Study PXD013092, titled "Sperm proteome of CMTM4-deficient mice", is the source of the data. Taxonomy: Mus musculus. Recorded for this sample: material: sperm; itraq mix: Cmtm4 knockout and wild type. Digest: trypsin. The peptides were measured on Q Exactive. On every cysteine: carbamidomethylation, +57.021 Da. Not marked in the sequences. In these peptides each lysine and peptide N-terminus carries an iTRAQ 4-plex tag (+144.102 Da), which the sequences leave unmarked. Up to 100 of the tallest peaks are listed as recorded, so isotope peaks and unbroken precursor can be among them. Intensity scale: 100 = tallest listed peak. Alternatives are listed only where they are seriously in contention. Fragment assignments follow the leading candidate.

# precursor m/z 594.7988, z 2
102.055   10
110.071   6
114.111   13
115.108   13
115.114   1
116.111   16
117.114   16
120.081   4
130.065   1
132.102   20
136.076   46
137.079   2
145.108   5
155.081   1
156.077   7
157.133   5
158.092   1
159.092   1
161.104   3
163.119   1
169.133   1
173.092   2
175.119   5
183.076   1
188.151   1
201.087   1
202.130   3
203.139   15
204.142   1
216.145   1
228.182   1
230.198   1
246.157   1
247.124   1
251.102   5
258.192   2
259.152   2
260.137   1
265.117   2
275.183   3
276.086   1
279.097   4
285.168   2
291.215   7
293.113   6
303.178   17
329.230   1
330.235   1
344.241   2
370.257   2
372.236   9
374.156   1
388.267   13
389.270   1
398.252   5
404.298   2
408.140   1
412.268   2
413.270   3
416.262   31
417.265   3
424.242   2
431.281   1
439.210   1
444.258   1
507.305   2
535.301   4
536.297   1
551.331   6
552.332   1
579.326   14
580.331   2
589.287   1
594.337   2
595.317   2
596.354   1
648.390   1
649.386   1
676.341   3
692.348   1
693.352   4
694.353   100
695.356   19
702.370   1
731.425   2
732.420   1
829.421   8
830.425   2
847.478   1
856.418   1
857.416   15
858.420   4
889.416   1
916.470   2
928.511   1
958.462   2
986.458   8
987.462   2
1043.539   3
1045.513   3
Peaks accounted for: imm E 102.06 | tag reporter 114.11 | tag reporter 115.11 | tag reporter 115.11 | tag reporter 116.11 | tag reporter 117.11 | y1 132.10 | imm Y 136.08 | imm Y 13C 137.08 | tag ion 145.11 | internal-EA-CO 173.09 | internal-EA-H2O 183.08 | internal-EA 201.09 | b1 202.13 | y2 203.14 | y2 13C 204.14 | internal-YD-CO 251.10 | internal-YE-CO 265.12 | a2 275.18 | internal-YD 279.10 | b2-H2O 285.17 | internal-YE 293.11 | b2 303.18 | a3 388.27 | a3 13C 389.27 | b3-H2O 398.25 | internal-DYE 408.14 | b3 416.26 | b3 13C 417.27 | a4 551.33 | a4 13C 552.33 | b4 579.33 | b4 13C 580.33 | b5-H2O 676.34 | b5 694.35 | b5 13C 695.36 | a6 829.42 | a6 13C 830.43 | b6 857.42 | b6 13C 858.42 | a7 958.46 | b7 986.46 | b7 13C 987.46
Likeliest peptide: GTIYDYEAL, 0.99
Formula: C52[13C]3H81N10[15N]O18; Mass error: -0.1 ppm; Bond coverage: 8 of 8; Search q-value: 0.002; Protein: Epididymal secretory glutathione peroxidase (Gpx5, P21765); Residues: 38-46; Specificity: one end was not made by the enzyme